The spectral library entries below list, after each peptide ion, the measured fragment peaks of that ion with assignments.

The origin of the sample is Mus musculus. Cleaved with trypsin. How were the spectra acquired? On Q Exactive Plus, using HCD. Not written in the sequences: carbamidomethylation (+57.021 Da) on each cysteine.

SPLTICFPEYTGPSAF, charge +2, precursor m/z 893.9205
136.075 99 immonium Y
155.081 28 int. GP
157.097 24 a2
163.339 14
166.087 19 y1
167.081 100 b2-H2O
174.910 17
185.092 85 b2
198.402 16
199.179 16
201.123 15
216.296 18
224.103 93 int. GPS-H2O
235.144 18
237.125 18 y2
237.175 16
238.118 41 int. TGP-H2O
242.113 23 int. GPS
246.155 66
256.128 19 int. TGP
267.144 16
294.180 40
295.140 24
298.175 24 b3
313.148 33 int. GPSA
325.148 37
331.124 16
359.835 16
381.213 79 b4-H2O
396.188 20
399.222 41 b4
421.206 84 y4
473.201 25
478.228 26 y5
494.294 40 b5-H2O
534.199 21 int. CFPE
672.334 20 b6
679.076 18
706.329 21
720.596 17
765.384 19
801.386 31 b7-H2O
858.393 67
957.468 19
1045.496 31 b9
1211.778 21
1432.663 23
Confidence: confident

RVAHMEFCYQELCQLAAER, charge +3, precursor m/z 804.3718
169.076 67
175.119 27 y1
187.071 5
195.113 5
199.179 6
200.143 4
201.123 5
242.114 4
258.108 6
268.181 23
269.105 4
296.176 59
324.171 34
362.682 4 b6^2
375.200 5 y3
411.065 4
436.222 5 b7^2
446.233 6 y4
464.274 8 b4
559.316 6 y5
595.317 6 b5
596.262 5
597.272 6
622.264 8
662.295 5
687.383 6 y6
724.350 5 b6
725.313 6
726.294 4
747.316 5
754.376 4
779.400 8
847.408 21 y7
853.365 22
854.364 29 b13-NH3^2
871.424 5 b7
960.495 9 y8
966.431 5
967.455 6
1023.464 8
1024.467 14
1054.452 4
1083.512 5
1089.535 20 y9
1110.512 8
1111.502 21
1265.543 15
1282.542 39
1283.550 100
Confidence: confident